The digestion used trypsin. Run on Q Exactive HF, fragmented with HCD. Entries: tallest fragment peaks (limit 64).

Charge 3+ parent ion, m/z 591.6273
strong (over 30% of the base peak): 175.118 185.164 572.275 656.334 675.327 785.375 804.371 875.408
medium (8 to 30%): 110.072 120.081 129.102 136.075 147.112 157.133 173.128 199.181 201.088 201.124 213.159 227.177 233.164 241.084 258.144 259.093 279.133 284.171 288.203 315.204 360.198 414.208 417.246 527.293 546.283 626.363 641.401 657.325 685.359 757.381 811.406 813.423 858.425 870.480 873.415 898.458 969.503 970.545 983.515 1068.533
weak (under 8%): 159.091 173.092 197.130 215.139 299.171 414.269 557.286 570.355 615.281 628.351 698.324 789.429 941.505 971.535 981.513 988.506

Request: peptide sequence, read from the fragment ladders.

Given a precursor m/z of 591.6273 and a charge of 3+, the neutral mass equals 1771.860 Da.

y series, read from the C-terminus, beginning at water plus a proton (19.018):
y1 175.118: +156.100 = R
y2 288.203: +113.085 = L/I
y3 417.246: +129.043 = E
y4 546.283: +129.037 = E
y5 675.327: +129.044 = E
y6 804.371: +129.044 = E
y7 875.408: +71.037 = A
y8 988.506: +113.098 = L/I
Last y ion to MH+: 784.36 = residues left unassigned

Start at 1.007 (a proton) and follow the b series from the N-terminus:
b ion 414.208: +413.201 = residues left unassigned
b ion 527.293: +113.085 = L/I
b ion 656.334: +129.041 = E
b ion 785.375: +129.041 = E
b ion 898.458: +113.083 = L/I
b ion 969.503: +71.045 = A

Putting the steps together: <gap 413.201>LEELAEEEELR. This is not a full sequence. L is written for L/I.

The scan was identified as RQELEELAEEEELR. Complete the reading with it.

RQE accounts for the 413.201 gap (calc. 413.202).
Calculated mass 1771.859 Da; observed 1771.860 Da.

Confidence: confident, 99%
What each peak is: b6 785.375, y7 875.408, y6 804.371, b5 656.334, y1 175.118, y5 675.327, b7 898.458, y4 546.283, y2 288.203, b4 527.293, y5-H2O 657.325, a6 757.381, b3 414.208, internal EE-H2O 241.084, internal AE 201.088, b8 969.503, y3 417.246, internal EE 259.093, y10-NH3 2+ 615.281, y8 988.506, a8 941.505, internal AE-CO 173.092
Probably co-isolated: SLGLQLPDGQR/2 at m/z 592.32, with b2 201.124, b3 258.144, y3 360.198, y5 572.275, y6 685.359, y7 813.423